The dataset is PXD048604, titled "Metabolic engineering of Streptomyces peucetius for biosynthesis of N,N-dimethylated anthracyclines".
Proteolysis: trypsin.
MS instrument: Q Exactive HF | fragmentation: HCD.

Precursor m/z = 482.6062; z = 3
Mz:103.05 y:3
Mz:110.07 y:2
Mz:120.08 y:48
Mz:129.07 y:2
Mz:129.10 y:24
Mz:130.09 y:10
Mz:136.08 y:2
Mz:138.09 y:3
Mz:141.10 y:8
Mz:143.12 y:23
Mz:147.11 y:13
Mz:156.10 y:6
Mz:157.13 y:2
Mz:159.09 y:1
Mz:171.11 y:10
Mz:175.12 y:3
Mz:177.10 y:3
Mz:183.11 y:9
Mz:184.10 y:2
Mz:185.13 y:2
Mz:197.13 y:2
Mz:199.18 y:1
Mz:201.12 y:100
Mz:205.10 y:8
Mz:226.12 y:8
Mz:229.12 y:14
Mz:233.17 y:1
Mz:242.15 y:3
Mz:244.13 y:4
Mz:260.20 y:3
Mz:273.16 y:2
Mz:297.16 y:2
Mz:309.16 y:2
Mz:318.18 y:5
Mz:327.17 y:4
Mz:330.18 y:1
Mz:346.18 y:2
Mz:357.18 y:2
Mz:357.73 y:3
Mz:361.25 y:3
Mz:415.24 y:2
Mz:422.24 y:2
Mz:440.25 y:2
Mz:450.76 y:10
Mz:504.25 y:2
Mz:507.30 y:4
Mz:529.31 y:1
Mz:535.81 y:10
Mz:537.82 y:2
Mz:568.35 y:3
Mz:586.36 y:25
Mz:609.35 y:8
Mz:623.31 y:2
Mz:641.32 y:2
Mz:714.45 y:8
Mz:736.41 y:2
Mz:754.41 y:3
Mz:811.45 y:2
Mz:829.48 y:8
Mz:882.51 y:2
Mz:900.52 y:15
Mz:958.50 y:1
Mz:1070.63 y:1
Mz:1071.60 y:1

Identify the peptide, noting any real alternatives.
DLFGIADKPQTIK [very strong, 99%]

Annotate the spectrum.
{"120.08": "Imm-F", "129.10": "y1-H2O", "130.09": "y1-NH3", "143.12": "internal GI-CO", "147.11": "y1", "157.13": "internal IA-CO", "171.11": "internal GI", "177.10": "internal FG-CO", "185.13": "internal IA", "201.12": "a2", "205.10": "internal FG", "226.12": "internal PQ", "229.12": "b2", "242.15": "internal GIA", "244.13": "internal DK", "260.20": "y2", "309.16": "internal PQT-H2O", "318.18": "internal LFG", "327.17": "internal PQT", "357.18": "internal GIAD", "357.73": "y6++", "361.25": "y3", "415.24": "y7++", "440.25": "internal PQTI", "450.76": "y8++", "507.30": "y9++", "535.81": "y10++", "568.35": "y5-H2O", "586.36": "y5", "609.35": "y11++", "714.45": "y6", "829.48": "y7", "882.51": "y8-H2O", "900.52": "y8", "1070.63": "y10"}

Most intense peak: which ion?
m/z 201.12 is labelled a2, which refers to the first 2 residues (DL), charge 1+, minus CO.

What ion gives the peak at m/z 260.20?
For m/z 260.20, the assignment is y2: the last 2 residues (IK), charge 1+.

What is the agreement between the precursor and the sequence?
Using the theoretical m/z of 482.6048, one obtains an error of +2.9 ppm.

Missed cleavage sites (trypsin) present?
No missed cleavages.